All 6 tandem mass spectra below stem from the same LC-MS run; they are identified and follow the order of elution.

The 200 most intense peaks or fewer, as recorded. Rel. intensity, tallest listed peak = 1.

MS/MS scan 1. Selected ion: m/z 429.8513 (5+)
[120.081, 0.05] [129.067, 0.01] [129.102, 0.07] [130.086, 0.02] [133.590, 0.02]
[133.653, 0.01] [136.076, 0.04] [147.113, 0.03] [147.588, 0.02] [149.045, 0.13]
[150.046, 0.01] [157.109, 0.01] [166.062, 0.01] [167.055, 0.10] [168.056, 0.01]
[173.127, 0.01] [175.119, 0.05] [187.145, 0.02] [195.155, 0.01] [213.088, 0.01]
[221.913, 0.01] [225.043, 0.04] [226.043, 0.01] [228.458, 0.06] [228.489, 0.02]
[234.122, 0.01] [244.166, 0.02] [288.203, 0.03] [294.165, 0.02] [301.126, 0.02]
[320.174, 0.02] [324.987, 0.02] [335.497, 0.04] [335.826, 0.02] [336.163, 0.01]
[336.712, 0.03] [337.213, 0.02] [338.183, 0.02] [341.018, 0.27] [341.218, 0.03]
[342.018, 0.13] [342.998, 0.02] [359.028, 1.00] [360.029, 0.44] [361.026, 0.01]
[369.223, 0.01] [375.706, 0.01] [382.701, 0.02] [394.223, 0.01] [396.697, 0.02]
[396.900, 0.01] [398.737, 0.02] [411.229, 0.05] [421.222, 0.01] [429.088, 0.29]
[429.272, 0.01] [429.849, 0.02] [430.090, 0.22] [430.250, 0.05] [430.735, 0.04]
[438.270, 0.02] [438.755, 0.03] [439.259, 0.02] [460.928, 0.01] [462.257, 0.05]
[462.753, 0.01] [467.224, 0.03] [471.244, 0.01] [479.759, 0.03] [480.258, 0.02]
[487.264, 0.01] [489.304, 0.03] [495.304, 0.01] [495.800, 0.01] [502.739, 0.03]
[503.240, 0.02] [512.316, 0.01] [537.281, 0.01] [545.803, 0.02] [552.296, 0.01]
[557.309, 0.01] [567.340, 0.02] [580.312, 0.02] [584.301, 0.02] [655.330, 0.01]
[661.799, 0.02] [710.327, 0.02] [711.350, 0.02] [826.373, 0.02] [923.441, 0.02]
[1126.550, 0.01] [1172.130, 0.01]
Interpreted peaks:
* 157.109 = y1-H2O
* 175.119 = y1
* 320.174 = y8+++
* 375.706 = y6++
* 411.229 = y7++
* 429.849 = precursor^5
* 438.755 = b7++
* 439.259 = b7++ isotope
* 471.244 = y8-NH3++
* 479.759 = y8++
* 480.258 = y8++ isotope
* 495.304 = b8++
* 512.316 = b4
* 537.281 = y4
Likeliest peptide: RLLEVHQLVVHAGRQPHR - highly likely
Error: +0.4 ppm
Taxon: Homo sapiens
Apparently also in the isolation window: RHPTYHPDMIEYR (4+, m/z 429.46): b2 294.165, y2 338.183, y3 467.224, y4 580.312, b5 655.330, y5 711.350, y6 826.373

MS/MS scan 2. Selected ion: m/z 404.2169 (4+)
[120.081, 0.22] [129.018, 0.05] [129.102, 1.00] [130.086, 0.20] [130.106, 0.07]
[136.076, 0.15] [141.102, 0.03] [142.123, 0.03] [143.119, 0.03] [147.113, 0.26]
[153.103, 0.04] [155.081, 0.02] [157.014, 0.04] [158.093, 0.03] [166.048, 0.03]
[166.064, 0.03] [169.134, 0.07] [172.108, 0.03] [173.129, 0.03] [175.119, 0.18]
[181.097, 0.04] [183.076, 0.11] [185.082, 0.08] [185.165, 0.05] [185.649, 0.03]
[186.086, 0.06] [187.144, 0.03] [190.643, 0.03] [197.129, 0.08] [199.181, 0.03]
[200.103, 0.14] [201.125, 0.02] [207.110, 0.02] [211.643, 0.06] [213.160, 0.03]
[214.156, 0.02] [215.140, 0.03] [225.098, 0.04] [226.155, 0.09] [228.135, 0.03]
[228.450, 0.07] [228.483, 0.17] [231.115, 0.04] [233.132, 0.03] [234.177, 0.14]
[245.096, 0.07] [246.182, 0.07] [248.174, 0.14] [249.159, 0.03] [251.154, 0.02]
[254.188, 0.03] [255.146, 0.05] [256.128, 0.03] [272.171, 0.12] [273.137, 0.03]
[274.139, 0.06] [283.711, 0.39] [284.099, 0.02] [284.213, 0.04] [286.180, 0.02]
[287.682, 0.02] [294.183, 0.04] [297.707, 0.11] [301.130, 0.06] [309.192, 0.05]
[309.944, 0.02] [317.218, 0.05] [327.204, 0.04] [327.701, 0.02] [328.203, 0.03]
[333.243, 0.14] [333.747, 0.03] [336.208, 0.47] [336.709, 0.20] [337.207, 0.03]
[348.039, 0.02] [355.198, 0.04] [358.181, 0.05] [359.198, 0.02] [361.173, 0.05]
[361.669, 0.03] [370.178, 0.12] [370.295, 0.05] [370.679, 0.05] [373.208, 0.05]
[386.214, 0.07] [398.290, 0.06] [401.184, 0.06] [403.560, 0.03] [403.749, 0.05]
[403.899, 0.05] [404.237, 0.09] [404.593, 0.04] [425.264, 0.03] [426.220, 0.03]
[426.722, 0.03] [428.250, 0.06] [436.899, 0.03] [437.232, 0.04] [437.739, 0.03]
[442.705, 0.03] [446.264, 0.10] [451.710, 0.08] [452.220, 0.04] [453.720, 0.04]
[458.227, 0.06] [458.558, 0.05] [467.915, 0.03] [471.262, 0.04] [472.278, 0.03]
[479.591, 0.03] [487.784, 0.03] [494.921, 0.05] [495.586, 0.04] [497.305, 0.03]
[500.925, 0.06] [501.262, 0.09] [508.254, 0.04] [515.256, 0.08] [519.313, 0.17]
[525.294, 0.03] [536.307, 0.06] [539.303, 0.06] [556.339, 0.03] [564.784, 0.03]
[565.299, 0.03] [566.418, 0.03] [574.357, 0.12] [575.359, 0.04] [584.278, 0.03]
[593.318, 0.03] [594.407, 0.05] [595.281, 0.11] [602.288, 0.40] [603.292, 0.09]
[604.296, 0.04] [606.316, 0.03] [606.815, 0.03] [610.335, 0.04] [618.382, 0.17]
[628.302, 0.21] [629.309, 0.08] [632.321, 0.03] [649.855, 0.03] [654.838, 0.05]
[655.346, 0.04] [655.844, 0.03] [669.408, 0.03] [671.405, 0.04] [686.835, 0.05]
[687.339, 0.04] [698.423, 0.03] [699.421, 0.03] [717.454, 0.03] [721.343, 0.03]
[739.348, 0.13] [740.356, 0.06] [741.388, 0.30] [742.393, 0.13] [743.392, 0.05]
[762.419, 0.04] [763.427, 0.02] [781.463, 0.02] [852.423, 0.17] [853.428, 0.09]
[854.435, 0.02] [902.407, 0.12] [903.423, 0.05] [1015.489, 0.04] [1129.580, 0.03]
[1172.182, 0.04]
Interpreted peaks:
* 136.076 = immonium Y
* 158.093 = y1-NH3
* 175.119 = y1
* 255.146 = y2-NH3
* 272.171 = y2
* 361.173 = y6-H2O++
* 361.669 = y6-NH3++
* 370.178 = y6++
* 370.679 = y6++ isotope
* 386.214 = y3
* 442.705 = y7-H2O++
* 451.710 = y7++
* 458.227 = y11+++
* 458.558 = y11+++ isotope
* 500.925 = y12+++
* 501.262 = y12+++ isotope
* 508.254 = y8++
* 515.256 = y4
* 564.784 = y9++
* 584.278 = y5-H2O
* 602.288 = y5
* 603.292 = y5 isotope
* 604.296 = y5 2nd isotope
* 606.316 = b10-NH3++
* 606.815 = b10-NH3++ isotope
* 654.838 = y11-CH4SO++
* 686.835 = y11++
* 687.339 = y11++ isotope
* 721.343 = y6-H2O
* 739.348 = y6
* 740.356 = y6 isotope
* 902.407 = y7
* 1015.489 = y8
Likeliest peptide: LKPM(ox)LIYHSENPR - almost certain
Error: -0.7 ppm
Taxon: Homo sapiens
Apparently also in the isolation window: RKLPVVSSVVK (3+, m/z 404.60): y1 147.113, y2 246.182, b3 398.290, y5 519.313, b5 594.407, y6 618.382, y7 717.454

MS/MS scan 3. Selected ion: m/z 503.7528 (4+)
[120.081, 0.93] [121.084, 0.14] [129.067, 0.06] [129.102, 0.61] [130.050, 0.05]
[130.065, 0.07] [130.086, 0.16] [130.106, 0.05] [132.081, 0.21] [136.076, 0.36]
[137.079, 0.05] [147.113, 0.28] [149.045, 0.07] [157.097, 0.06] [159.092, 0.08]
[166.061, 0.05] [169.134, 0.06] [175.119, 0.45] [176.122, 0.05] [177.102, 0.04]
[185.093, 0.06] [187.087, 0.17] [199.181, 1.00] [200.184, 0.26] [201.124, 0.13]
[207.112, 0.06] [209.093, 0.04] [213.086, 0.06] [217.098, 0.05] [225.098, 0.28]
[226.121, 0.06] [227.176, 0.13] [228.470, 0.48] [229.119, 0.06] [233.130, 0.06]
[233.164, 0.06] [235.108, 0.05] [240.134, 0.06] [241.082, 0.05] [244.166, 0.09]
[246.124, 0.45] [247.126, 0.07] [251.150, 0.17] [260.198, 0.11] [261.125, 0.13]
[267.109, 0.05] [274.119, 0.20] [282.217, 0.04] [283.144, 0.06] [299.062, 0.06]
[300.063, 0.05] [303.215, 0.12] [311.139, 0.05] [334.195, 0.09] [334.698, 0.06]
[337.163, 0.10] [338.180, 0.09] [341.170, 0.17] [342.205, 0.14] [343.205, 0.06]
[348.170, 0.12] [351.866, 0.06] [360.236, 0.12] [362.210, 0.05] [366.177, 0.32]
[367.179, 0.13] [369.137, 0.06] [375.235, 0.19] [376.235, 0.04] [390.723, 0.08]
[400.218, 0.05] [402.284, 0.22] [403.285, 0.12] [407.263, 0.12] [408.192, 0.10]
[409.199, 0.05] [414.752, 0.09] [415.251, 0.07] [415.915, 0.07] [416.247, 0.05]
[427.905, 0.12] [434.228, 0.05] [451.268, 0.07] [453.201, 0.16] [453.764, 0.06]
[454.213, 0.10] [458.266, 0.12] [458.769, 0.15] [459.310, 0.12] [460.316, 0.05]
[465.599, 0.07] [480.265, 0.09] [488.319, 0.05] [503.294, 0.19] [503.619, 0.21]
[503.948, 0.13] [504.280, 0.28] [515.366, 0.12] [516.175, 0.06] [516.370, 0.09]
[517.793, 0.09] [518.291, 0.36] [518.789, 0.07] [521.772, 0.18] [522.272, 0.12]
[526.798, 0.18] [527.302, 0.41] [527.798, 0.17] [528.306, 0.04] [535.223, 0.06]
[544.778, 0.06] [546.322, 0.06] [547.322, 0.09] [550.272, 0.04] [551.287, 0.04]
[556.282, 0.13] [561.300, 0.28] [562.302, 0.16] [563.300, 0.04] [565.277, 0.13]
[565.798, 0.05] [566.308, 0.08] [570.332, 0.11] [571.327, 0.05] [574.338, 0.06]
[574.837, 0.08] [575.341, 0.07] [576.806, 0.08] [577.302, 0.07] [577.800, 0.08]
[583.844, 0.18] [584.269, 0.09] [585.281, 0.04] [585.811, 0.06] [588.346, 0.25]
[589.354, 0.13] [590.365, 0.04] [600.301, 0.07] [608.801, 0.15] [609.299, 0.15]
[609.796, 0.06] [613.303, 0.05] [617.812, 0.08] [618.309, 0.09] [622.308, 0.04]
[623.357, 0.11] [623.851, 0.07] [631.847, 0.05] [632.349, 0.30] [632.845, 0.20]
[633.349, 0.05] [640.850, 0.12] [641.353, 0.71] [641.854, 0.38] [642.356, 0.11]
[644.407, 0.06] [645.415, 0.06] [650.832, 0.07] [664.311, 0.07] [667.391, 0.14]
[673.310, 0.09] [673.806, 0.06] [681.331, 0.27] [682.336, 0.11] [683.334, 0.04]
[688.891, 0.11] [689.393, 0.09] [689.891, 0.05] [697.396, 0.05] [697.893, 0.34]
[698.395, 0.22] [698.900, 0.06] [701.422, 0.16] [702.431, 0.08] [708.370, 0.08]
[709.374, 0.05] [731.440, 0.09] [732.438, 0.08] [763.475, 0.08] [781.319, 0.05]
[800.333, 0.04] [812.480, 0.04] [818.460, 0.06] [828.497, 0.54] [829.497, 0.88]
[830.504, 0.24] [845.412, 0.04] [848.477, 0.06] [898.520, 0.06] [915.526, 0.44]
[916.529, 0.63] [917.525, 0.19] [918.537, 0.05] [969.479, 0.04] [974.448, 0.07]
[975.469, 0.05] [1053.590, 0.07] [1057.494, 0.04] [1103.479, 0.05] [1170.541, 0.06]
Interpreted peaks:
* 120.081 = immonium F
* 121.084 = immonium F isotope
* 129.102 = y1-H2O
* 130.086 = y1-NH3
* 136.076 = immonium Y
* 137.079 = immonium Y isotope
* 147.113 = y1
* 226.121 = b2-NH3
* 260.198 = y2
* 334.195 = y5++
* 334.698 = y5++ isotope
* 407.263 = y3
* 434.228 = b7++
* 544.778 = y8++
* 570.332 = y4
* 608.801 = b10++
* 609.299 = b10++ isotope
* 609.796 = b10++ 2nd isotope
* 664.311 = b11-H2O++
* 667.391 = y5
* 673.310 = b11++
Likeliest peptide: KNPDKFHGYEEPYFLK - highly likely
Error: -0.9 ppm
Taxon: Homo sapiens
Apparently also in the isolation window: AQHPDYSFGELSR (3+, m/z 502.90): y1 175.119, b3 337.163, y3 375.235, y4 504.280, y5 561.300, y6 708.370, y10 1170.541

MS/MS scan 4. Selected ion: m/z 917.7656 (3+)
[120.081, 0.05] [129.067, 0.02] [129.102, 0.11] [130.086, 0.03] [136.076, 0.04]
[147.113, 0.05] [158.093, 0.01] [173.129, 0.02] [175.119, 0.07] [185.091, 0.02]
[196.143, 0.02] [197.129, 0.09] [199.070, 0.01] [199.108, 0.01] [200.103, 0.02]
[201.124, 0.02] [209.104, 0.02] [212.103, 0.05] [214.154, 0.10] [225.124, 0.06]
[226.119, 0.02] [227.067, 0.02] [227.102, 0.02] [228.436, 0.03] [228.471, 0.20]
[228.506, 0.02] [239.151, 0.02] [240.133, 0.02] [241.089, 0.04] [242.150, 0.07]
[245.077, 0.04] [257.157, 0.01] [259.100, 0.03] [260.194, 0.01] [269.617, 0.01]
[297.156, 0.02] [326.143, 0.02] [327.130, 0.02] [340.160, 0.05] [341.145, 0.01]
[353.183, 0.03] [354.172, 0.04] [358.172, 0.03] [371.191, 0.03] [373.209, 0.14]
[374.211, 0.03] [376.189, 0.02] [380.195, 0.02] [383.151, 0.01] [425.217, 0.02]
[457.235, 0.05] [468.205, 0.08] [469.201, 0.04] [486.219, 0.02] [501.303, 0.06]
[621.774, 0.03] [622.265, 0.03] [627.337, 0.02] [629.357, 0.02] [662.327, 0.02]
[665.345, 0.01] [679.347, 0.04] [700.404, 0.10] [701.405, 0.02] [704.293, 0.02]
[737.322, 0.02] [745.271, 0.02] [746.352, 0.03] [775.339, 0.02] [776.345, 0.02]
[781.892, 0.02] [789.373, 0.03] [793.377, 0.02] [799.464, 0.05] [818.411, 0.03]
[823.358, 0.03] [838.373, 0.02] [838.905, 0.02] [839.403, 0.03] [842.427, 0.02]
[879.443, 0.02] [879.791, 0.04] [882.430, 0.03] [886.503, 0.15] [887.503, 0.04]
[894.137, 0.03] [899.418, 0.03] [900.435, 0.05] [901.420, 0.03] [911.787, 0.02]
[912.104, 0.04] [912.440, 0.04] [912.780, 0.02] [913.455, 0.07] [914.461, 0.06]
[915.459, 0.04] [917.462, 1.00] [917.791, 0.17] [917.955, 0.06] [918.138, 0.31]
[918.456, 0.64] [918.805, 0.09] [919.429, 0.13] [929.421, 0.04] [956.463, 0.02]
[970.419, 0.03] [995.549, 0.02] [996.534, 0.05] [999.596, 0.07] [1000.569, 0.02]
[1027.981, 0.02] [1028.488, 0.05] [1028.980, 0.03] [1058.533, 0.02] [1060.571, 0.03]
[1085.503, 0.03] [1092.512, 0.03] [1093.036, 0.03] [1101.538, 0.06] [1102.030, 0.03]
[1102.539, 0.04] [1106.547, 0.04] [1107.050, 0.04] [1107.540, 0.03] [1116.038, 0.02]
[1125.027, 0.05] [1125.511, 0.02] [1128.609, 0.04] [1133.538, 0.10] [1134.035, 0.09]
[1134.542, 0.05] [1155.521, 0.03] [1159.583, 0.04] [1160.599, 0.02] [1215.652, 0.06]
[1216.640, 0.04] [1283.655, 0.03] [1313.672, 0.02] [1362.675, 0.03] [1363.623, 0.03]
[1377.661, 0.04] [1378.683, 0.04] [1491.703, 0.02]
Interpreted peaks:
* 120.081 = immonium F
* 129.102 = y1-H2O
* 130.086 = y1-NH3
* 147.113 = y1
* 214.154 = a2
* 225.124 = b2-NH3
* 242.150 = b2
* 327.130 = internal-DPN
* 353.183 = b3-H2O
* 354.172 = b3-NH3
* 371.191 = b3
* 373.209 = y3
* 374.211 = y3 isotope
* 468.205 = b4-H2O
* 469.201 = b4-NH3
* 486.219 = b4
* 501.303 = y4
* 629.357 = y5
* 700.404 = y6
* 701.405 = y6 isotope
* 737.322 = b7-NH3
* 781.892 = y14++
* 799.464 = y7
* 823.358 = b8-H2O
* 838.905 = y15++
* 839.403 = y15++ isotope
* 882.430 = y16++
* 886.503 = y8
* 887.503 = y8 isotope
* 912.104 = precursor-NH3+++
* 912.440 = precursor-NH3+++ isotope
* 912.780 = precursor-NH3+++ 2nd isotope
* 970.419 = b9-H2O
* 999.596 = y9
* 1027.981 = y19++
* 1028.488 = y19++ isotope
* 1101.538 = y21-CH4SO++
* 1125.027 = y21-NH3++
* 1128.609 = y10
* 1133.538 = y21++
* 1134.035 = y21++ isotope
* 1134.542 = y21++ 2nd isotope
* 1215.652 = y11
* 1362.675 = y12
Likeliest peptide: QLEDPNGSFSNAEM(ox)SELSVAQKPEK - almost certain
Error: +1.6 ppm
Taxon: Homo sapiens

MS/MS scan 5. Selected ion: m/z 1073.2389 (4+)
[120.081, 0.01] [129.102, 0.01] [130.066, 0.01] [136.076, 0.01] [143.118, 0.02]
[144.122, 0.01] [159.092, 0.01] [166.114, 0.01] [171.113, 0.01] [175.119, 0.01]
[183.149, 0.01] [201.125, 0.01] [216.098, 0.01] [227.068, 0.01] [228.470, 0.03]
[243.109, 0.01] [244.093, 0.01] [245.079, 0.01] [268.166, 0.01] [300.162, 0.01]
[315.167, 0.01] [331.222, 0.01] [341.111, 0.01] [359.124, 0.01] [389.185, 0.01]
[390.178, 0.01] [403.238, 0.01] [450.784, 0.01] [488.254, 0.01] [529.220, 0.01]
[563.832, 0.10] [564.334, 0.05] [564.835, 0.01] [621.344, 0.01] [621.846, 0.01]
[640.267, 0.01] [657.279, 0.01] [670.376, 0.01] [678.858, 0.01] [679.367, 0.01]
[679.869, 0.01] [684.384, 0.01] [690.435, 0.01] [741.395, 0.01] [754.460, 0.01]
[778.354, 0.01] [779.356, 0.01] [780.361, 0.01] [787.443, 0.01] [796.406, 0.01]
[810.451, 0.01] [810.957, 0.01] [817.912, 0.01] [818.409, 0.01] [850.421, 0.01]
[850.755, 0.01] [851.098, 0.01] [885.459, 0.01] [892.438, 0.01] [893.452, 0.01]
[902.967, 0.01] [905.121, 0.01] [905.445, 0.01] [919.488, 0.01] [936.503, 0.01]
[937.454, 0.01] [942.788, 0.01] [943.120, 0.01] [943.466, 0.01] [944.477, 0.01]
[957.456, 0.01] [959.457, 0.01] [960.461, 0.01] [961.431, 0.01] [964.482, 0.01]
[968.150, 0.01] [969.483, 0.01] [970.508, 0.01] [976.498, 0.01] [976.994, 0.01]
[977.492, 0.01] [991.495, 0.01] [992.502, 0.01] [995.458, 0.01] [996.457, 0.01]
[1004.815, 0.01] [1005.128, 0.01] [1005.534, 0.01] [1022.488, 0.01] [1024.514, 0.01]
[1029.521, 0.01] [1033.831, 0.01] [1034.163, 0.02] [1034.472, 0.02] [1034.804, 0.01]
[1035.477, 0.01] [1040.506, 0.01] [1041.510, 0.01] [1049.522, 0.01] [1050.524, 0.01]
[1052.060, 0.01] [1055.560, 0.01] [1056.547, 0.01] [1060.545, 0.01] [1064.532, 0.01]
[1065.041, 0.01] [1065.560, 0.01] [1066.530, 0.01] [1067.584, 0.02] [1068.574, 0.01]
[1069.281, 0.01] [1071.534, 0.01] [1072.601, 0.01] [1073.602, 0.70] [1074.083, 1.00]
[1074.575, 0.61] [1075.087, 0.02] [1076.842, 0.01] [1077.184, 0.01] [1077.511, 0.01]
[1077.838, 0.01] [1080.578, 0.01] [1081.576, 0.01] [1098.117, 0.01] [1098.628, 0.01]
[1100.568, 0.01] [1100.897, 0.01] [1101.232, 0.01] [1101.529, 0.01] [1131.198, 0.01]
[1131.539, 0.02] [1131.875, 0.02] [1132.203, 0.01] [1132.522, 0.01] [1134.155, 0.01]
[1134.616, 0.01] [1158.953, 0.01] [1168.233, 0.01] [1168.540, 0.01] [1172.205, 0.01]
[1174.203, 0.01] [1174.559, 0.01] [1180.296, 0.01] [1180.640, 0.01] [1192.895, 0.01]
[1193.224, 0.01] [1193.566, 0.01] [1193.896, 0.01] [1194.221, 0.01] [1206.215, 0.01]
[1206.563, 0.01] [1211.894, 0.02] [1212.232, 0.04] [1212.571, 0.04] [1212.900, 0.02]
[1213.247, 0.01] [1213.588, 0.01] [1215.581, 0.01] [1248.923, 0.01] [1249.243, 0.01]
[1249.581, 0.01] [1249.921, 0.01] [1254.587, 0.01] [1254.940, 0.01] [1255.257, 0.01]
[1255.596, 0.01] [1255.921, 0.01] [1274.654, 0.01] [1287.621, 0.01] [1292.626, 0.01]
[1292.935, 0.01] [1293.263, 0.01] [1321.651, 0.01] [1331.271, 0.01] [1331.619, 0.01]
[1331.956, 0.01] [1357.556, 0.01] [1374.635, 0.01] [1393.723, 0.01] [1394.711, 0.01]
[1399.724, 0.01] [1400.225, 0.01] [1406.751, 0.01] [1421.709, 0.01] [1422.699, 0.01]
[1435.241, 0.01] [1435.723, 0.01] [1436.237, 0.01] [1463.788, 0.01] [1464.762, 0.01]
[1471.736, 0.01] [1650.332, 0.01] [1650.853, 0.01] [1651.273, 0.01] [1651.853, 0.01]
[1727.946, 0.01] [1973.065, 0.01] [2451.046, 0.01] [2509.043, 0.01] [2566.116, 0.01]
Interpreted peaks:
* 120.081 = immonium F
* 136.076 = immonium Y
* 143.118 = a2
* 144.122 = a2 isotope
* 159.092 = immonium W
* 166.114 = y2++
* 171.113 = b2
* 175.119 = y1
* 243.109 = internal-QGG
* 300.162 = b3
* 331.222 = y2
* 341.111 = internal-EDN-H2O
* 359.124 = internal-EDN
* 450.784 = y7++
* 529.220 = b5
* 563.832 = y9++
* 564.334 = y9++ isotope
* 564.835 = y9++ 2nd isotope
* 621.344 = y10++
* 621.846 = y10++ isotope
* 640.267 = b6-NH3
* 657.279 = b6
* 678.858 = y11++
* 817.912 = y13++
* 818.409 = y13++ isotope
* 850.421 = y20+++
* 850.755 = y20+++ isotope
* 902.967 = y15++
* 942.788 = y22+++
* 943.120 = y22+++ isotope
* 976.498 = y16++
* 976.994 = y16++ isotope
* 977.492 = y16++ 2nd isotope
* 1004.815 = y23+++
* 1033.831 = y24+++
* 1034.163 = y24+++ isotope
* 1076.842 = y25+++
* 1077.184 = y25+++ isotope
* 1077.511 = y25+++ 2nd isotope
* 1077.838 = y25+++ 3rd isotope
* 1131.198 = y26+++
* 1131.539 = y26+++ isotope
* 1131.875 = y26+++ 2nd isotope
* 1132.203 = y26+++ 3rd isotope
* 1192.895 = y28+++
* 1193.224 = y28+++ isotope
* 1193.566 = y28+++ 2nd isotope
* 1193.896 = y28+++ 3rd isotope
* 1211.894 = y29+++
* 1212.232 = y29+++ isotope
* 1212.571 = y29+++ 2nd isotope
* 1212.900 = y29+++ 3rd isotope
* 1254.587 = y30+++
* 1471.736 = y12
Likeliest peptide: GLEDNQGGQYESWNYYRYDFGIYDDDPEIITLERR - almost certain
Error: +0.3 ppm
Taxon: Homo sapiens

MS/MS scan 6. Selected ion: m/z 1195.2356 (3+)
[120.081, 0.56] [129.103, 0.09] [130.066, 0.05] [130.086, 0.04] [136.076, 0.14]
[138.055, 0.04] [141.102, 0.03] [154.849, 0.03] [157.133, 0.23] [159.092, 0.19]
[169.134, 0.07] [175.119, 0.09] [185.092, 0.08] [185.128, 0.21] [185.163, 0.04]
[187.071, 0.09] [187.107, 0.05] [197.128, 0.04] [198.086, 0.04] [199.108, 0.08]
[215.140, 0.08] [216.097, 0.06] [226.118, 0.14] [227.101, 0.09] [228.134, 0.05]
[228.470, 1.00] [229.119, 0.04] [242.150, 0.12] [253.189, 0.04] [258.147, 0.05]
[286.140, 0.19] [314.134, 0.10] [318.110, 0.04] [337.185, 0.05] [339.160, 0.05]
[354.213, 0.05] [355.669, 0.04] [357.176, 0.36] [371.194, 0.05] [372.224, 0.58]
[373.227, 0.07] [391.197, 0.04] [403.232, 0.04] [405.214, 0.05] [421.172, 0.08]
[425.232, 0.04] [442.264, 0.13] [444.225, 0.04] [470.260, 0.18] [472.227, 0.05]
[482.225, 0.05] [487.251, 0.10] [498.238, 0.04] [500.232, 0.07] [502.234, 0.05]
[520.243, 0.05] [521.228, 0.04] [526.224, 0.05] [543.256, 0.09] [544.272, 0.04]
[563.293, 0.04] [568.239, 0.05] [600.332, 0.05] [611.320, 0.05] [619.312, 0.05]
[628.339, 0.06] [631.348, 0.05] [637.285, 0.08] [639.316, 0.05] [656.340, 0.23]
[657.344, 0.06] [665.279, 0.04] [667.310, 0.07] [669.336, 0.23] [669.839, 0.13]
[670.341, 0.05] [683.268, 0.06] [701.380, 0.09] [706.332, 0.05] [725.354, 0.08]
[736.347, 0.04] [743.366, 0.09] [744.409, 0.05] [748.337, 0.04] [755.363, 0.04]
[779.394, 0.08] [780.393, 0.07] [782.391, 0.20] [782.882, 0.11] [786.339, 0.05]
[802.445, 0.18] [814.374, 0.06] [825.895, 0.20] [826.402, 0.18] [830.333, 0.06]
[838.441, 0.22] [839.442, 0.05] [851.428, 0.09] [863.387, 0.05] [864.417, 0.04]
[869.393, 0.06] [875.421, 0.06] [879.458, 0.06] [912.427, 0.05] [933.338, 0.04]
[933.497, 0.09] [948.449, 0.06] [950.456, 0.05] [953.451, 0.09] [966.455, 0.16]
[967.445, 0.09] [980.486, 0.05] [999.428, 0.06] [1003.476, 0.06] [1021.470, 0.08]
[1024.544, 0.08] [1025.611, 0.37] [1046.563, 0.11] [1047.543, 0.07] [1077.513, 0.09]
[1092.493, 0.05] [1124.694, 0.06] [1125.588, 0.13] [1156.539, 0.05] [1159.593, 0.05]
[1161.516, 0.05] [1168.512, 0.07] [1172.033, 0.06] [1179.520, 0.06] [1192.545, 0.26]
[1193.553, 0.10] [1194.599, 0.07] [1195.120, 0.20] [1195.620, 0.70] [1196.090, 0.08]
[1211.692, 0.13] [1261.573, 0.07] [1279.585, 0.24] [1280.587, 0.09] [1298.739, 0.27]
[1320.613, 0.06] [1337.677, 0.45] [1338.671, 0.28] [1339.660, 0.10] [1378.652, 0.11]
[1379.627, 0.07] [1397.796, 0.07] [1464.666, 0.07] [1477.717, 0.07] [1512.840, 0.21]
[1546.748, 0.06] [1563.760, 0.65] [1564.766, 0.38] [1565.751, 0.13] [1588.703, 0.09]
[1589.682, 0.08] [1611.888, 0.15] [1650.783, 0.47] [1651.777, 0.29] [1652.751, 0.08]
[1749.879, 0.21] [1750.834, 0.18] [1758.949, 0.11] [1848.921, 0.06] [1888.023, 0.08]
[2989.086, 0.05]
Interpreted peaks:
* 120.081 = immonium F
* 129.103 = y1-H2O
* 130.086 = y1-NH3
* 136.076 = immonium Y
* 157.133 = a2
* 159.092 = immonium W
* 185.092 = internal-SP
* 185.128 = b2
* 187.071 = internal-GE
* 187.107 = internal-VS
* 197.128 = internal-TL-H2O
* 199.108 = internal-PE-CO
* 215.140 = internal-TL
* 226.118 = internal-PQ
* 227.101 = internal-PE
* 229.119 = internal-DL
* 242.150 = b3
* 258.147 = y2-NH3
* 286.140 = internal-LGD
* 314.134 = internal-SPE
* 339.160 = b4-H2O
* 354.213 = y3-H2O
* 357.176 = b4
* 372.224 = y3
* 373.227 = y3 isotope
* 421.172 = internal-FSGE
* 442.264 = a5
* 470.260 = b5
* 487.251 = y4
* 500.232 = internal-PDTSV
* 563.293 = y10++
* 600.332 = y5
* 656.340 = b6
* 657.344 = b6 isotope
* 669.336 = y12++
* 669.839 = y12++ isotope
* 670.341 = y12++ 2nd isotope
* 701.380 = y6
* 725.354 = b7-H2O
* 743.366 = b7
* 782.391 = y14++
* 825.895 = y15++
* 826.402 = y15++ isotope
* 838.441 = y7
* 839.442 = y7 isotope
* 875.421 = y16++
* 1021.470 = b9
* 1024.544 = y9
* 1125.588 = y10
* 1168.512 = b10
* 1337.677 = y12
* 1338.671 = y12 isotope
* 1464.666 = y26++
* 1546.748 = y14-NH3
* 1563.760 = y14
* 1564.766 = y14 isotope
* 1588.703 = b14
* 1650.783 = y15
* 1651.777 = y15 isotope
* 1749.879 = y16
* 1848.921 = y17
Likeliest peptide: ALGDLWSYDFFSGEFVVSPEPDTSVHTLDPQK - almost certain
Error: +0.5 ppm
Taxon: Homo sapiens
Apparently also in the isolation window: GIAYVEFVDVSSVPLAIGLTGQR (2+, m/z 1196.15): y1 175.119, b4 405.214, y6 631.348, b7 780.393, b8 879.458, y10 1025.611, y13 1298.739, y15 1512.840, y18 1888.023

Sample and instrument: The sample originates from Homo sapiens. Sample conditions: strain: HEK-293T; material: nuclear extract; extract: mNeonGreen-Trap immunoprecipitation. Peptides were generated by digestion with trypsin. Spectra were recorded on Orbitrap Exploris 480 using HCD fragmentation.